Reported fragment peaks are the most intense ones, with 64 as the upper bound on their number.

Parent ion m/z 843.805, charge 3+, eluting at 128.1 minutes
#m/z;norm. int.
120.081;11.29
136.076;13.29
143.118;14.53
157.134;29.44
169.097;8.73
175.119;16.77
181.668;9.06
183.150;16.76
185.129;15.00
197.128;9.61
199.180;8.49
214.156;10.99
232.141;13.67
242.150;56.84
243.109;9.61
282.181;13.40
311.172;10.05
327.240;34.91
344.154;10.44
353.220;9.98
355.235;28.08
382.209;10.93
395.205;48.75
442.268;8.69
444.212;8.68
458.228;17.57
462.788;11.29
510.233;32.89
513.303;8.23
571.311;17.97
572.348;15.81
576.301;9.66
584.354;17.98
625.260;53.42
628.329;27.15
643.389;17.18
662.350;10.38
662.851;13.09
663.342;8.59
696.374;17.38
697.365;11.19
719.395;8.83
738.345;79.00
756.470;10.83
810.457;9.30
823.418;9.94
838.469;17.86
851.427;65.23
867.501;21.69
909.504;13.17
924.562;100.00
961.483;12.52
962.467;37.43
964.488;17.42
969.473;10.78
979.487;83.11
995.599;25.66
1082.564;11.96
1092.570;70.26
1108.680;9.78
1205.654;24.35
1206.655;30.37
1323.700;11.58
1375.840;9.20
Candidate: IDTQLPNWWGPILAPALAGVGALR [probable, 90%]
Modified residues: none | Molecular formula: C119H185N31O30 | Matched intensity: 18% | Bonds covered: 10 of 23
Fragment matches:
175.12 y1
572.35 y6
643.39 y7
756.47 y8
924.56 y10
462.79 y10 2+
995.60 y11
1108.68 y12
1375.84 y15
458.23 b4
571.31 b5
Further peaks fit a co-eluting peptide: ALGISADPIAATNQLIQLLDDYGR, 3+, precursor 843.45. Ions: b2 185.13, y2 232.14, b3 242.15, b4 355.24, y3 395.21, b5 442.27, y4 510.23, b6 513.30, y5 625.26, b7 628.33, y6 738.35, b9 838.47, y7 851.43, b10 909.50, y8 979.49, y9 1092.57, y10 1205.65

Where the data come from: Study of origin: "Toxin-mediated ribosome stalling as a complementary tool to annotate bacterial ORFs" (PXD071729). This sample is of Mycobacterium tuberculosis H37Rv origin. Proteins were subjected to digestion with trypsin. Measurements were performed with Orbitrap Eclipse as the instrument.